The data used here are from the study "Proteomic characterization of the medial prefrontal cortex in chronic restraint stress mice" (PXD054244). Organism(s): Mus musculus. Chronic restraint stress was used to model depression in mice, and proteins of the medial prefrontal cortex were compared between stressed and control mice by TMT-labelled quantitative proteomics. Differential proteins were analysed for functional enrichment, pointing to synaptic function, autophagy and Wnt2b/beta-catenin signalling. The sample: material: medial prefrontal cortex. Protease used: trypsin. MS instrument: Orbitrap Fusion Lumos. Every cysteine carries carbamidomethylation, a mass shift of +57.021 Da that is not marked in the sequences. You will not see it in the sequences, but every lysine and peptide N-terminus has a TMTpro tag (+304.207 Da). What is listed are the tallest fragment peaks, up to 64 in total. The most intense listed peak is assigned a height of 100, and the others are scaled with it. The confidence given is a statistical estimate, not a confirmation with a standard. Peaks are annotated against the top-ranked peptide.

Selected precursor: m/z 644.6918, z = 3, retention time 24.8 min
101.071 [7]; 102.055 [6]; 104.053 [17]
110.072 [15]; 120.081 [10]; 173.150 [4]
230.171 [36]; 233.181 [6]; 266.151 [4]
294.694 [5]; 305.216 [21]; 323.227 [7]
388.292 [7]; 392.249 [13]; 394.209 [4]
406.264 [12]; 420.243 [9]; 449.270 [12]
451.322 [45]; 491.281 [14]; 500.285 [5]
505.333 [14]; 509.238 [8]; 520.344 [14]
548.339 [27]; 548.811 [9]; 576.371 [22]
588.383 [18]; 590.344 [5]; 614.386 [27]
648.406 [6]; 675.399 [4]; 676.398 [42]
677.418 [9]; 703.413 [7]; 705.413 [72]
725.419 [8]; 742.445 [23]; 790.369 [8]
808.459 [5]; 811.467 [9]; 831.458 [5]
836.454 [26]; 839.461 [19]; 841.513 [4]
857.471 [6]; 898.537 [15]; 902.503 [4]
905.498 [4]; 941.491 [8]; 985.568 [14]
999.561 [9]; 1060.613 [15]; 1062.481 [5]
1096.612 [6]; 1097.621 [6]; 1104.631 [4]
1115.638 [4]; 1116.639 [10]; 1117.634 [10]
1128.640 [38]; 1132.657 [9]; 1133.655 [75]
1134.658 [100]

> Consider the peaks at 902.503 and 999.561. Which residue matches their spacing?
Subtraction gives 97.058, which matches the residue mass of proline (P) (97.053).

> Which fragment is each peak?
y1 451.322 | y2 588.383 | y2^2+ 294.694 | y3 703.413 | y5 902.503 | y6 999.561 | y6^2+ 500.285 | y7 1096.612 | y7^2+ 548.811 | b1 406.264 | b2 505.333 | b3 576.371 | b4 705.413 | b5 836.454 | y6-H2O^2+ 491.281 | a4 677.418 | a5 808.459 | internal-PPA 266.151 | internal-PPAQ 394.209 | internal-PPAQD 509.238 | imm Q 101.071 | imm E 102.055 | imm M 104.053 | imm H 110.072 | cleaved tag 305.216 | y7 M+1 1097.621

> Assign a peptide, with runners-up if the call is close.
TVAEMPPAQDHK
ID confidence: high
Could also be: none close